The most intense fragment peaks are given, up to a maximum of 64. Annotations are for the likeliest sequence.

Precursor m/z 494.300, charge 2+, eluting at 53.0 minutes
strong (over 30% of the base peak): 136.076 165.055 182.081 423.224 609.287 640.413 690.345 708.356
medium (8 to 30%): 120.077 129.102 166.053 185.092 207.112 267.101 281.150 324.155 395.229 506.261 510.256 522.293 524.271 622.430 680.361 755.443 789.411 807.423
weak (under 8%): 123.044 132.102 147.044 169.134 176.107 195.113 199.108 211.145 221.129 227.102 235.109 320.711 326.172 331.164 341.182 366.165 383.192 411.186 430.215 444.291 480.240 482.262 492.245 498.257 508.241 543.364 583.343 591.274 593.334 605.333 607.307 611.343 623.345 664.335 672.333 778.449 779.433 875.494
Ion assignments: {"182.08": "y1", "366.17": "y3", "622.43": "b6", "136.08": "immonium Y"}
Interpretation: KPLLGLPSY
Confidence: 85%
Molecular formula: C48H78N10O12
Monoisotopic mass: 986.5801 Da
Share of listed intensity explained: 16%
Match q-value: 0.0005
Organism: Homo sapiens
Observed mass: 986.585 Da
Order not shown by the fragments: K1-L6, P7-S8
Probably co-isolated: TPSPPEVVY (2+, m/z 494.76): b2 199.11, y2 281.15, b4 383.19, b6 609.29, b7 708.36, b8 807.42

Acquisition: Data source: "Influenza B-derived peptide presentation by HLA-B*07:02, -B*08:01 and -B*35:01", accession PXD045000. The origin of the sample is Homo sapiens. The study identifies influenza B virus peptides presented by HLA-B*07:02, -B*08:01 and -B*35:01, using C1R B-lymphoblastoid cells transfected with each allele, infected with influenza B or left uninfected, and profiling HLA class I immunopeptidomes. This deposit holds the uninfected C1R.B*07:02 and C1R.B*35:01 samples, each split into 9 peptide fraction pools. Sample conditions: strain: C1R.B*35:01; material: B-lymphoblastoid cells; genotype: transfected with HLA-B*35:01; treatment: uninfected; extract: HLA class I peptides immunopurified with W6/32 antibody; fraction: pool 4. These peptides were analyzed without prior protease digestion. Run on Q Exactive.